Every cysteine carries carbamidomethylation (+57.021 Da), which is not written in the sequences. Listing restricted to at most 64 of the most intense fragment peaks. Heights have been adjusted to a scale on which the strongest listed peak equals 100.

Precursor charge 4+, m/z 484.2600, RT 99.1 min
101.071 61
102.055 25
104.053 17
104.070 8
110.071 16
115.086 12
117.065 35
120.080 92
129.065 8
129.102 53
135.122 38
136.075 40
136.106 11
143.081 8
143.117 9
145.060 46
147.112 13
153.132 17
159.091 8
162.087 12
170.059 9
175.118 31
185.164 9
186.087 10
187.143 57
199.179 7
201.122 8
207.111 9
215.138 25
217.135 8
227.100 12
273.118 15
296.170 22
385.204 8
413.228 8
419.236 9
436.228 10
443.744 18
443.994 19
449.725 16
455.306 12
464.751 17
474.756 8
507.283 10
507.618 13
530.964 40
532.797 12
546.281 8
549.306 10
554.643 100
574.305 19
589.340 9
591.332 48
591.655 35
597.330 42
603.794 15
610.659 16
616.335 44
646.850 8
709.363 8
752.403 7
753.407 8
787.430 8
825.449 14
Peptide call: SGQAAARDIVQFVPYRR (prob. 99%)
Formula: C85H136N28O24; Theoretical neutral mass: 1933.0282 Da; Precursor mass error: -8.9 ppm; Source protein: Copine-1 (CPNE1, Q99829); Species: Homo sapiens; Neutral mass: 1933.011 Da; Stretches of unproven order: A6-R7, V10-Q11, F12-V13, P14-R16
Assigned peaks: 175.118 y1 | 591.332 y4 | 296.170 y4++ | 419.236 y6++ | 532.797 y8++ | 589.340 y9++ | 646.850 y10++ | 507.283 y12+++ | 530.964 y13+++ | 554.643 y14+++ | 597.330 y15+++ | 616.335 y16+++ | 145.060 b2 | 273.118 b3 | 574.305 y4-NH3 | 474.756 y7-NH3++ | 787.430 y13-NH3++ | 117.065 a2 | 115.086 int(AA-CO) | 143.081 int(AA) | 186.087 int(GQ) | 101.071 imm Q | 120.080 imm F | 136.075 imm Y | 507.618 y12+++ M+1

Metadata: Species: Homo sapiens. Digest: trypsin. Fragment ions were generated by HCD.